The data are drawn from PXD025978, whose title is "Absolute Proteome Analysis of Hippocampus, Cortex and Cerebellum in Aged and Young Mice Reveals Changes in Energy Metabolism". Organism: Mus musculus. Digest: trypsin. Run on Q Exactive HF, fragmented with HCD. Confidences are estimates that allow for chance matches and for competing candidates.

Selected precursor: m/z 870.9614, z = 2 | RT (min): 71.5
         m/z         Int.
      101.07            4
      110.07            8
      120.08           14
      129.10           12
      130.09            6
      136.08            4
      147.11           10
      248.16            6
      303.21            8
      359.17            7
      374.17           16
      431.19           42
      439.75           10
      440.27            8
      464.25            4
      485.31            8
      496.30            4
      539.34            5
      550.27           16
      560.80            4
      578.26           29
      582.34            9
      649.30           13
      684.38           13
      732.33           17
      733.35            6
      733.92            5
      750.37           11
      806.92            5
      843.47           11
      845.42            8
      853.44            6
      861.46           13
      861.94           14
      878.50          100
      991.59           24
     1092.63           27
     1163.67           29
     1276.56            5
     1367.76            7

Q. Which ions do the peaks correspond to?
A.
- immonium Q, 101.07
- immonium H, 110.07
- immonium F, 120.08
- y1-H2O, 129.10
- y1-NH3, 130.09
- immonium Y, 136.08
- y1, 147.11
- y2, 303.21
- b3, 374.17
- b4, 431.19
- y7++, 439.75
- y3, 440.27
- y8++, 496.30
- y4, 539.34
- a5, 550.27
- b5, 578.26
- y10++, 582.34
- b6, 649.30
- y12++, 684.38
- b7-H2O, 732.33
- y13++, 733.92
- b8-H2O, 845.42
- y7-NH3, 861.46
- y7, 878.50
- y8, 991.59
- y9, 1092.63
- y10, 1163.67
- y12, 1367.76

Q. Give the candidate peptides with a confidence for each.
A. [-17.0265]-QYVGFATLPNQVHRK, high

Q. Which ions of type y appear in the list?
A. y1, y2, y3, y4, y7, y8, y9, y10, y12 and y13.

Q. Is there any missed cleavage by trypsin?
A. The missed-cleavage count is 1, with no cut after R14.